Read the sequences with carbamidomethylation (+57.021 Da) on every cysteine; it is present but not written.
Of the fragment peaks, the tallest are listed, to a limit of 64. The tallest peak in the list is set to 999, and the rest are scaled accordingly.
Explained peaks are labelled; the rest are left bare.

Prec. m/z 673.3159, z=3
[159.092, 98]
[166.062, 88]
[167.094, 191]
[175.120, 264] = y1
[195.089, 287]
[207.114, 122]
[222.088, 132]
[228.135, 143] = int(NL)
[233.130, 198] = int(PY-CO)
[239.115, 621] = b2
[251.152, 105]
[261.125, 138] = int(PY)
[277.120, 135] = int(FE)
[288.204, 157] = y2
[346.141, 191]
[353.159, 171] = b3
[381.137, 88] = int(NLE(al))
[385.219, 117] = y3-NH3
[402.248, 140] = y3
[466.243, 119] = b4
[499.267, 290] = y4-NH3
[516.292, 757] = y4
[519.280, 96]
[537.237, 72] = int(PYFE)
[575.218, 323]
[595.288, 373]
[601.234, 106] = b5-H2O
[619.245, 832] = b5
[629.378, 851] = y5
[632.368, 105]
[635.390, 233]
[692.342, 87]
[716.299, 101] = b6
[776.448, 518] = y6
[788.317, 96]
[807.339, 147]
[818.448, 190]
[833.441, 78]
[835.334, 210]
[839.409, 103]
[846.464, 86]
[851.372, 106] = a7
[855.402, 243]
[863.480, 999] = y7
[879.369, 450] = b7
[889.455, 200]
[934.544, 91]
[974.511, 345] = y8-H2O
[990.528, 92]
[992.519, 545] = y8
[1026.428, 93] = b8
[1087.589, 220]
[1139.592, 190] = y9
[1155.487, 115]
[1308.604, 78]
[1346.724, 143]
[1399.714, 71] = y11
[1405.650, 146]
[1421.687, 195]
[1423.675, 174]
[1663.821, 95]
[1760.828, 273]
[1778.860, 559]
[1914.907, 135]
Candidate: THNLEPYFESFINNLR with an aluminium ion in place of three protons (+23.958 Da) (unlocalised) 0.90
Protein match: Keratin, type II cytoskeletal 1 (KRT1, P04264) | Position in protein: 224-239

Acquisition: The sample analysed here came from Enterobacter cloacae. Digestion enzyme: trypsin. The measurements were made on Q Exactive Plus. The peak lists were processed by MaxQuant, which moves fragments of known charge to their 1+ m/z.